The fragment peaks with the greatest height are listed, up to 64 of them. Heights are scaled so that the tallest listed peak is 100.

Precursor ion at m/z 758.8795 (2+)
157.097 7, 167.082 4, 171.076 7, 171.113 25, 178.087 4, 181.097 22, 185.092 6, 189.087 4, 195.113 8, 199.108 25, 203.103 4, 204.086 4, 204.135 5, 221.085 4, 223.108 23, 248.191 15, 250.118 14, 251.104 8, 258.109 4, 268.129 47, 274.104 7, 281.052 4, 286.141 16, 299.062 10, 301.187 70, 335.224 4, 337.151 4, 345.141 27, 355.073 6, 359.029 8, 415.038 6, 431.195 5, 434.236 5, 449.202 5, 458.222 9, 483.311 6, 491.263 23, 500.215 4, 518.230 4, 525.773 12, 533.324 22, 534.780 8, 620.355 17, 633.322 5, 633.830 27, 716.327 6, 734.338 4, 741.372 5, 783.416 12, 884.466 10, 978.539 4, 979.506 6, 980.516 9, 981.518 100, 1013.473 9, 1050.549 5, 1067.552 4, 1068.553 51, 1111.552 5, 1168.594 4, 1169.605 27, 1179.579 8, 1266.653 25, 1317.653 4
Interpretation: YSPTSPTYSPTSPK(+4.03), probability 0.99
Calculated mass: 1515.7395 Da; Mass error: +3.3 ppm; Explained intensity: 68%; Backbone bonds with an ion: 10 of 13; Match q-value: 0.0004; From protein: DNA-directed RNA polymerase II subunit RPB1 (POLR2A, P24928); Order taken from the database: Y1-S2, P10-T11, P13-K14
Assignments: y2 248.191, y3 335.224, y5 533.324, y6 620.355, y7 783.416, y8 884.466, y9 981.518, y9++ 491.263, y10 1068.553, y10++ 534.780, y11 1169.605, y12 1266.653, y12++ 633.830, b2 251.104, b4 449.202, b7 734.338, y10-H2O 1050.549, y10-H2O++ 525.773, b4-H2O 431.195, b5-H2O 518.230, b7-H2O 716.327, a2 223.108, SP-CO internal 157.097, SP-H2O internal 167.082, TS-H2O internal 171.076, PT-CO internal 171.113, PT-H2O internal 181.097, SP internal 185.092, TS internal 189.087, PT internal 199.108, SPT-H2O internal 268.129, SPT internal 286.141

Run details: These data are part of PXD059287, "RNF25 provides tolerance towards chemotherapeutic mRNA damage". Sample origin: Homo sapiens. Sample conditions: strain: HAP1; material: cells; dose: 5 µM; time: 4 hours; extract: diGly (ubiquitin remnant) peptide enrichment. The protein sample was treated with trypsin for digestion. The instrument was Q Exactive Plus, and the fragmentation method was HCD.